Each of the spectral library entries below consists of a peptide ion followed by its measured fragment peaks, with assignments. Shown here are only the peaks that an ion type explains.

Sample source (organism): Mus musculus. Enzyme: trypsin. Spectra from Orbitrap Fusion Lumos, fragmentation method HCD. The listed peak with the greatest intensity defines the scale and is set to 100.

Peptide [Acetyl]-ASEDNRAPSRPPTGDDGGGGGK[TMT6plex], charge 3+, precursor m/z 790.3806
Mz:1243.610, y:23, assignment:y12+
Mz:1146.558, y:12, assignment:y11+
Mz:1126.524, y:8, assignment:b10+
Mz:1109.496, y:43, assignment:b10-NH3+
Mz:1108.509, y:68, assignment:b10-H2O+
Mz:948.457, y:18, assignment:y9+
Mz:891.434, y:9, assignment:y8+
Mz:854.879, y:53, assignment:b16++
Mz:828.422, y:58, assignment:y16++ 13C
Mz:827.920, y:30, assignment:y16++
Mz:797.366, y:36, assignment:b15++
Mz:792.903, y:70, assignment:y15++ 13C
Mz:792.402, y:37, assignment:y15++
Mz:786.337, y:20, assignment:b7+
Mz:784.711, y:47, assignment:parent-NH3+++
Mz:776.410, y:44, assignment:y7+
Mz:715.300, y:27, assignment:b6+
Mz:661.382, y:100, assignment:y6+
Mz:622.810, y:38, assignment:y12++ 13C
Mz:622.309, y:35, assignment:y12++
Mz:604.361, y:12, assignment:y5+
Mz:583.235, y:10, assignment:internal PPTGDD
Mz:563.765, y:12, assignment:b10++
Mz:547.340, y:13, assignment:y4+
Mz:490.318, y:10, assignment:y3+
Mz:332.108, y:10, assignment:internal SED
Mz:230.170, y:29, assignment:cleaved tag
Certainty: 99%